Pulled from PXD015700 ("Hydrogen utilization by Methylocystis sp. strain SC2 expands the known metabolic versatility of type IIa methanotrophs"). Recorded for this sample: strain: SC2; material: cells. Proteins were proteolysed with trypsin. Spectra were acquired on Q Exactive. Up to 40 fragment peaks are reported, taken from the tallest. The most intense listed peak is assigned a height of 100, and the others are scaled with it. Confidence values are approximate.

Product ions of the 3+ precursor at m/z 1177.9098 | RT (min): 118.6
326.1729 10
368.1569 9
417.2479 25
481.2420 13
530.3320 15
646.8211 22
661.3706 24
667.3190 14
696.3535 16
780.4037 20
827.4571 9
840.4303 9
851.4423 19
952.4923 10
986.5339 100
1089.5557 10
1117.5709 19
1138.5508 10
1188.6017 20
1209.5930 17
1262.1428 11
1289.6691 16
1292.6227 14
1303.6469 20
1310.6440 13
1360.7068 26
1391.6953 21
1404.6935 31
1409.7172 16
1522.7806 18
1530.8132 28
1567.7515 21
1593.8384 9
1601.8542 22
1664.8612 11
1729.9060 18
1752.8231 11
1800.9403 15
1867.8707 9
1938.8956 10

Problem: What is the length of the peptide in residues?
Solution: It has 33 residues.

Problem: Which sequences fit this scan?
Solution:
#1 TEHIWLATGEATVLAADGQYTDAMPEVMIGNVK - almost certain

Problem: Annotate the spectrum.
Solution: 986.53 = y9, 1404.69 = y13, 417.25 = y4, 661.37 = y6, 646.82 = b12-H2O^2+, 1391.70 = b13-H2O, 1567.75 = y14, 1303.65 = y12, 1188.60 = y11, 780.40 = b6, 1117.57 = y10, 851.44 = b7, 1522.78 = b14, 1209.59 = b11, 696.35 = b13-H2O^2+, 1409.72 = b13, 530.33 = y5, 1292.62 = b12-H2O, 667.32 = b5, 1310.64 = b12, 481.24 = b4, 1752.82 = y16, 1664.86 = b16, 326.17 = PEV internal, 952.49 = b8, 1138.55 = b10, 1938.90 = y18, 368.16 = b3, 1593.84 = b15, 1867.87 = y17

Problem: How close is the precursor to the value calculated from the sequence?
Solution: Theoretical m/z = 1177.9093, thus error = +0.4 ppm.

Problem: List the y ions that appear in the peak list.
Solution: y4, y5, y6, y9, y10, y11, y12, y13, y14, y16, y17 and y18.

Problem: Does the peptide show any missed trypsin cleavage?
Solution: None.